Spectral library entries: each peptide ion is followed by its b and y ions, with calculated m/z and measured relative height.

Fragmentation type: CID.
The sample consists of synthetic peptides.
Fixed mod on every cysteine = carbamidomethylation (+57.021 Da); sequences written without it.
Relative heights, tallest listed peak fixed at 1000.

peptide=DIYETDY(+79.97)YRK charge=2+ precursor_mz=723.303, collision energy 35
229.1183,40 = b2
303.2139,20 = y2
392.1816,90 = b3
463.1944,80 = y6++
466.2773,70 = y3
521.2242,60 = b4
527.7157,70 = y7++
609.2474,1000 = y8++
622.2719,40 = b5
650.2501,20 = b9++
665.7894,300 = y9++
709.3069,230 = y4
824.3339,230 = y5
925.3815,630 = y6
980.3285,10 = b7
1054.4241,160 = y7
1217.4874,150 = y8
1299.4929,40 = b9

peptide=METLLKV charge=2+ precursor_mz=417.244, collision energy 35
246.1812,120 = y2
261.0904,550 = b2
351.7234,20 = y6++
358.7042,270 = b6++
359.2653,220 = y3
362.1380,80 = b3
472.3493,110 = y4
475.2221,50 = b4
573.3970,1000 = y5
588.3062,300 = b5
702.4396,230 = y6
716.4011,340 = b6

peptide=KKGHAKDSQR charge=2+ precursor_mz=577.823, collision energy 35
257.1972,150 = b2
390.2096,800 = y3
449.7281,600 = y8++
451.2776,100 = b4
505.2365,200 = y4
513.7756,1000 = y9++
522.3147,100 = b5
633.3315,200 = y5
650.4097,50 = b6
704.3686,300 = y6
765.4366,450 = b7
841.4275,150 = y7
898.4490,650 = y8
980.5272,100 = b9

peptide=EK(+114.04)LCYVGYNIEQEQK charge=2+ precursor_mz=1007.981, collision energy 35
372.1878,40 = b2
404.2140,20 = y3
485.2718,60 = b3
532.2725,90 = y4
645.3025,20 = b4
661.3151,150 = y5
774.3992,90 = y6
806.3772,10 = b12++
808.3658,40 = b5
888.4421,260 = y7
907.4342,180 = b6
934.9278,20 = b14++
943.4593,50 = y14++
964.4557,40 = b7
1051.5055,120 = y8
1108.5270,1000 = y9
1127.5190,70 = b8
1207.5953,310 = y10
1241.5619,20 = b9
1354.6460,70 = b10
1370.6587,220 = y11
1483.6886,50 = b11
1530.6893,250 = y12
1611.7472,30 = b12
1643.7734,180 = y13
1740.7898,40 = b13
1868.8484,10 = b14

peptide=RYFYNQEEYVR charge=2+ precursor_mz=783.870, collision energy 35
274.1874,30 = y2
320.1717,40 = b2
412.2009,20 = y6++
436.7061,60 = b6++
437.2507,450 = y3
467.2401,120 = b3
501.2274,40 = b7++
565.7487,30 = b8++
566.2933,610 = y4
624.2882,40 = y9++
630.3035,170 = b4
647.2804,90 = b9++
695.3359,200 = y5
696.8146,70 = b10++
705.8199,50 = y10++
744.3464,250 = b5
823.3945,120 = y6
872.4050,150 = b6
937.4374,140 = y7
1001.4476,730 = b7
1100.5007,220 = y8
1130.4901,1000 = b8
1247.5691,280 = y9
1293.5535,350 = b9
1392.6219,520 = b10
1410.6324,430 = y10

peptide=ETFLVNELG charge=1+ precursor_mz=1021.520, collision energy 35
432.2089,20 = y4
491.2500,40 = b4
531.2773,40 = y5
590.3184,170 = b5
644.3614,40 = y6
704.3614,70 = b6
791.4298,60 = y7
833.4039,430 = b7
892.4775,20 = y8
946.4880,1000 = b8

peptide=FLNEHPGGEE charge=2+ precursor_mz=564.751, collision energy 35
261.1598,240 = b2
375.2027,40 = b3
377.6537,10 = y7++
391.1460,10 = y4
434.6752,30 = y8++
488.1987,300 = y5
491.2249,130 = b9++
504.2453,50 = b4
625.2576,130 = y6
641.3042,200 = b5
738.3569,10 = b6
754.3002,90 = y7
795.3784,20 = b7
852.3999,40 = b8
868.3431,1000 = y8
981.4424,150 = b9

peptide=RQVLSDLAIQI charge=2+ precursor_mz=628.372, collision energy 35
260.1605,290 = y2
373.2445,100 = y3
384.2354,30 = b3
406.7349,20 = b7++
442.2534,400 = b8++
444.2816,50 = y4
497.3195,120 = b4
498.7955,840 = b9++
557.3657,20 = y5
562.8248,700 = b10++
584.3515,60 = b5
672.3926,10 = y6
699.3784,40 = b6
759.4247,30 = y7
812.4625,170 = b7
872.5088,20 = y8
883.4996,660 = b8
996.5837,1000 = b9
1124.6422,40 = b10

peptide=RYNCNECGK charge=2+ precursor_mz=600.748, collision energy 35
204.1343,175 = y2
247.1074,18 = y4++
320.1717,35 = b2
364.1649,368 = y3
419.1690,88 = b6++
434.2146,140 = b3
493.2075,88 = y4
499.1844,35 = b7++
522.6973,105 = y8++
527.6951,123 = b8++
594.2453,1000 = b4
607.2504,35 = y5
708.2882,228 = b5
767.2811,105 = y6
837.3308,474 = b6
881.3240,53 = y7
997.3615,298 = b7
1044.3873,53 = y8
1054.3829,316 = b8